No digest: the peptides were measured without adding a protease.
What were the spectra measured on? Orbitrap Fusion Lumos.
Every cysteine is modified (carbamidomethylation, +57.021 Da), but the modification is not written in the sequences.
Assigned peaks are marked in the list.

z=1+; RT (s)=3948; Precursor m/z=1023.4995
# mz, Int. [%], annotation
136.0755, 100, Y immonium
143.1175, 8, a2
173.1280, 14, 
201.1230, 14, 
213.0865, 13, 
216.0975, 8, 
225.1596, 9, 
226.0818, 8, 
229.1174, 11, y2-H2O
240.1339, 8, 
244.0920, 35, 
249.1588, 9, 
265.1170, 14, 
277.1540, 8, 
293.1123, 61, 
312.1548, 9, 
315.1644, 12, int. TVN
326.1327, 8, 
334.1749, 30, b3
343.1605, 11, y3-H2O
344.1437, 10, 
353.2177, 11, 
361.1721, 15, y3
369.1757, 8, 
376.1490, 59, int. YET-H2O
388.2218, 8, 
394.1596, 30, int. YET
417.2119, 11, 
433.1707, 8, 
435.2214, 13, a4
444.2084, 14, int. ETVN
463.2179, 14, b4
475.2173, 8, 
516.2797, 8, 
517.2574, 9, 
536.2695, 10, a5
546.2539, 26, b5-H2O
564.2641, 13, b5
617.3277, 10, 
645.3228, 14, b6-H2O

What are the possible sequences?
GLYETVNEV
ID confidence: secure, 99%

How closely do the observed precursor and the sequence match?
Calculated m/z 1023.4993 implies an error of +0.2 ppm.

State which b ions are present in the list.
b3, b4 and b5.

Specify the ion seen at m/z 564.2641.
Ion: b5. m/z: 564.2641. Corresponds to the first 5 residues (GLYET), charge 1+.

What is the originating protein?
Dedicator of cytokinesis protein 8 (DOCK8, Q8NF50, Homo sapiens), residues 1743 to 1751.